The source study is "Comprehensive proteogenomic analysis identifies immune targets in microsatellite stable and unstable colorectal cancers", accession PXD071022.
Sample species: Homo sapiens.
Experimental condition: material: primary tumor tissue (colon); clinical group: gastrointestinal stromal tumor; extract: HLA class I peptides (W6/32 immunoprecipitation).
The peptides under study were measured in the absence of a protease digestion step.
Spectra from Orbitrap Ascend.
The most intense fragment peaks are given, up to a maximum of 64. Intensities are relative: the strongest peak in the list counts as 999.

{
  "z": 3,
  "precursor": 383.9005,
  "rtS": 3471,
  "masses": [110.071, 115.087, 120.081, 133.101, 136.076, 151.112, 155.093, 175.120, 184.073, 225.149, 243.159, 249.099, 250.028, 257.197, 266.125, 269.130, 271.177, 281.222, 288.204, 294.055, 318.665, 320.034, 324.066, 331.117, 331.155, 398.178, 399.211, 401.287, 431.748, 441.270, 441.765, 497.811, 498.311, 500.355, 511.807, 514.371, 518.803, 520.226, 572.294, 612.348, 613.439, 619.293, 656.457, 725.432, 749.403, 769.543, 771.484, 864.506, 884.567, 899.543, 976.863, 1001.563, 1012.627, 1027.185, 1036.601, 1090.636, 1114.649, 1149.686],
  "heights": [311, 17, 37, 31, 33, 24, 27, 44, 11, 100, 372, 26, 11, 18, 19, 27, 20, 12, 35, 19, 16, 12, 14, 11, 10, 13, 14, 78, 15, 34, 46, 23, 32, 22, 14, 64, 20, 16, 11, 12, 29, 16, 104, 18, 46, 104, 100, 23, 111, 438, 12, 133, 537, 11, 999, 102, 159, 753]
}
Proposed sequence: HQDRVLIRL
ID confidence: 0.99
Elemental formula: C50H88N18O13 | Calculated monoisotopic mass: 1148.6778 Da | Intensity explained: 44% | Backbone bonds with an ion: 7 of 8 | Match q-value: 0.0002 | Taxon: Homo sapiens | Measured neutral mass: 1148.680 Da | Order not fixed by the main ion series: R8-L9
Ion assignments: 110.071 (H immonium) | 249.099 (b2-NH3) | 266.125 (b2) | 269.130 (b4(2+)) | 271.177 (y2-NH3) | 288.204 (y2) | 318.665 (b5(2+)) | 401.287 (y3) | 431.748 (b7(2+)) | 497.811 (y8-H2O(2+)) | 514.371 (y4) | 520.226 (b4-NH3) | 613.439 (y5) | 619.293 (b5-NH3) | 749.403 (b6) | 769.543 (y6) | 884.567 (y7) | 1001.563 (b8-NH3) | 1012.627 (y8) | 1149.686 (precursor)